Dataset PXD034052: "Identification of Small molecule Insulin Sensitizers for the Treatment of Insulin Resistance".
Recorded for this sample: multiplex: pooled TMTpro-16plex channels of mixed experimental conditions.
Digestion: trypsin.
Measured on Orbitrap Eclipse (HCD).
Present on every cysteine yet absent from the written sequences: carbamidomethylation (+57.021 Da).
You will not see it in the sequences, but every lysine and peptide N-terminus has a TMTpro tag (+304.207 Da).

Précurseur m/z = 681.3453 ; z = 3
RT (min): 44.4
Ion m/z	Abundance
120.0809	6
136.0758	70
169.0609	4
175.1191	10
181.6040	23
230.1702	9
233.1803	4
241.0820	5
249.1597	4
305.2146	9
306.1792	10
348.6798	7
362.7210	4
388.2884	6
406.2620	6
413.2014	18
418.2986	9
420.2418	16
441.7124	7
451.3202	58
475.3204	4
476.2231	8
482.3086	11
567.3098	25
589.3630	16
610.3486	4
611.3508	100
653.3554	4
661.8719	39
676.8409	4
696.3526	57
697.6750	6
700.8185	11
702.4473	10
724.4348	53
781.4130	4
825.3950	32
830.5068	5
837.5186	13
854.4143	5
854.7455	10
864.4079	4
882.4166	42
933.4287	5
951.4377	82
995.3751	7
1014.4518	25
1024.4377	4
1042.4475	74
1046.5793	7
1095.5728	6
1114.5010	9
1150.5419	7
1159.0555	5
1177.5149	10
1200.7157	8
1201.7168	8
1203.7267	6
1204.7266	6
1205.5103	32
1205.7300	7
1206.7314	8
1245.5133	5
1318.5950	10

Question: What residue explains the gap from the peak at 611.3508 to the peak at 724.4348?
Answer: The peaks are 113.0840 apart, matching leucine or isoleucine (L/I) with residue mass 113.0841.

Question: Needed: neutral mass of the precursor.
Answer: With 1.00728 as the proton mass, (m/z − 1.00728) × 3 = 2041.014 Da.

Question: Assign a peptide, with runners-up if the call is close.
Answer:
- DFEEGCYLLCK [99%]

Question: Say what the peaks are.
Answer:
- y2, 611.3508
- b6, 1042.4475
- imm. Y, 136.0758
- y1, 451.3202
- b3, 696.3526
- y3, 724.4348
- b5, 882.4166
- b7, 1205.5103
- b4, 825.3950
- b2, 567.3098
- a6, 1014.4518
- b1, 420.2418
- y4, 837.5186
- b8, 1318.5950
- y2++, 306.1792
- a7, 1177.5149
- cleaved tag, 305.2146
- imm. F, 120.0809
- b6-H2O, 1024.4377
- y3++, 362.7210
- b5-H2O, 864.4079

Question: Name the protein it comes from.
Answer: Dihydroxyacetone phosphate acyltransferase (Gnpat, P98192), residues 534 to 544.

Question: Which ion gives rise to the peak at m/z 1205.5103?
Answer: m/z 1205.5103 is b7: the first 7 residues (DFEEGCY), charge 1+.

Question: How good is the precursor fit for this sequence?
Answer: Calculated m/z 681.3455 implies an error of -0.2 ppm.